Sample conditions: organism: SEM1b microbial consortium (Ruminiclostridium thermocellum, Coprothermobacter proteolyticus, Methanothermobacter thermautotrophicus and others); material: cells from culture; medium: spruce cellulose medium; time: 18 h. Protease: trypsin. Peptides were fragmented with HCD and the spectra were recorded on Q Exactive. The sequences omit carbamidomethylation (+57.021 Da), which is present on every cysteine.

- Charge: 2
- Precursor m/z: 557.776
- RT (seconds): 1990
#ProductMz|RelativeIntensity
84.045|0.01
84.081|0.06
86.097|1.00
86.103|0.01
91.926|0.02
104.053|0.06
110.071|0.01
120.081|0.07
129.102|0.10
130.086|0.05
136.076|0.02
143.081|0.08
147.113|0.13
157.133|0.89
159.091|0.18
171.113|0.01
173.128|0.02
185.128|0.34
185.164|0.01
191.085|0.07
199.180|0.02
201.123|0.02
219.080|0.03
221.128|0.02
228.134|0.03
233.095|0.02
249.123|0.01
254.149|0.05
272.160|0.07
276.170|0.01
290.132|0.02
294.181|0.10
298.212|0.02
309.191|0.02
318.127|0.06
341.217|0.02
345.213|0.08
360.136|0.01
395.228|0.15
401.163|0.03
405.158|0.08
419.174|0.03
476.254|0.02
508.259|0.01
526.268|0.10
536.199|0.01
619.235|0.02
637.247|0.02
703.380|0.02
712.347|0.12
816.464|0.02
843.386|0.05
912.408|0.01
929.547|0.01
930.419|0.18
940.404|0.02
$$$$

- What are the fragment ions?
  147.113 [y1+ +K], 294.181 [y2+ +F], 395.228 [y3+ +T], 526.268 [y4+ +M], 712.347 [y5+ +W], 843.386 [y6+ +M], 930.419 [y7+ +S], 185.128 [b2+ +AL], 272.160 [b3+ +S], 129.102 [y1-H2O+], 130.086 [y1-NH3+], 276.170 [y2-H2O+], 508.259 [y4-H2O+], 912.408 [y7-H2O+], 254.149 [b3-H2O+], 157.133 [a2+], 173.128 [int(LS-CO)], 191.085 [int(SM-CO)], 201.123 [int(LS)], 219.080 [int(SM)], 221.128 [int(TF-CO)], 233.095 [int(MT)], 249.123 [int(TF)], 290.132 [int(MW-CO)], 318.127 [int(MW)], 401.163 [int(WMT-H2O)], 405.158 [int(SMW)], 419.174 [int(WMT)], 536.199 [int(SMWM)], 84.081 [immonium K-NH3], 86.097 [immonium L/I], 104.053 [immonium M], 120.081 [immonium F], 159.091 [immonium W]

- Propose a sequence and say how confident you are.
  ALSMWMTFK
Confidence in the match: 99%
Apparently also in the isolation window: IAILNLMPTK (2+), giving 298.212 [b3+], 345.213 [y3+], 476.254 [y4+], 703.380 [y6+], 816.464 [y7+], 929.547 [y8+]